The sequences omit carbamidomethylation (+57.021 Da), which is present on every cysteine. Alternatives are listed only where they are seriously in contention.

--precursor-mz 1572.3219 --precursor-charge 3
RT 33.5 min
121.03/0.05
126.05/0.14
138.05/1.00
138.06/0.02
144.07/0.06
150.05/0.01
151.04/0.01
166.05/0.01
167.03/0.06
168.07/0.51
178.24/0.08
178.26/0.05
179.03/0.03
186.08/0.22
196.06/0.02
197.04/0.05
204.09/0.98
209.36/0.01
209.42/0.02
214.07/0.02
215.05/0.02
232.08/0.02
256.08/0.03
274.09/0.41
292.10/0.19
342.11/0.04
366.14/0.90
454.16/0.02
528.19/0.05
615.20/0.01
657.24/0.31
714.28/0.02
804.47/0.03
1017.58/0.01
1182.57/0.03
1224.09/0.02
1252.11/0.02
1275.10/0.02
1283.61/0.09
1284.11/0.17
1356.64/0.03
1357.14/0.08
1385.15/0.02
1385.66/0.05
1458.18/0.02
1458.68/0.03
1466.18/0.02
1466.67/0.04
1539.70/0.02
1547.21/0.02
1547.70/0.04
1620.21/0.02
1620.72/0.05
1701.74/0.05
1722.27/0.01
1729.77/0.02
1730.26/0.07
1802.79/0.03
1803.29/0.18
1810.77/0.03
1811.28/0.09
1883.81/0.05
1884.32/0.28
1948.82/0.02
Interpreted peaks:
138.05  HexNAc fragment oxonium
144.07  HexNAc fragment oxonium
168.07  HexNAc-2H2O oxonium
186.08  HexNAc-H2O oxonium
204.09  HexNAc oxonium
274.09  NeuAc-H2O oxonium
292.10  NeuAc oxonium
342.11  y2
366.14  HexHexNAc oxonium
528.19  Hex2HexNAc oxonium
615.20  y5
657.24  HexHexNAcNeuAc oxonium
714.28  y6
804.47  b8
1017.58  b10
1283.61  Y1++
1284.11  Y1++ isotope
1356.64  Y1+Fuc++
1357.14  Y1+Fuc++ isotope
1385.15  Y2++
1385.66  Y2++ isotope
1458.18  Y2+Fuc++
1458.68  Y2+Fuc++ isotope
1466.18  Y3++
1466.67  Y3++ isotope
1547.21  Y4++
1547.70  Y4++ isotope
Peptide: LAGKPTHVN[Glycan:HexNAc4Hex5Fuc1NeuAc2]VSVVM[Oxidation]AEVDGTCY selected as M+1 (fairly confident)
Modified residues: an N-glycan of composition HexNAc4Hex5Fuc1NeuAc2 on N9 and oxidation on M14 | Elemental formula: C191H309N33O99S2 | Calculated mass: 4712.9601 Da | Explained intensity: 76% | Bonds covered: 5 of 21

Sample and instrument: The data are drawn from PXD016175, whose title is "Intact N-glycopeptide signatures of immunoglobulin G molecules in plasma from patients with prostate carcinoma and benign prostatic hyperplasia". Organism(s): Homo sapiens. Sample conditions: material: blood plasma, purified IgG; clinical group: prostate carcinoma; extract: HILIC N-glycopeptide enrichment. Protease used: trypsin. Instrument: Orbitrap Fusion Lumos (fragmentation by HCD).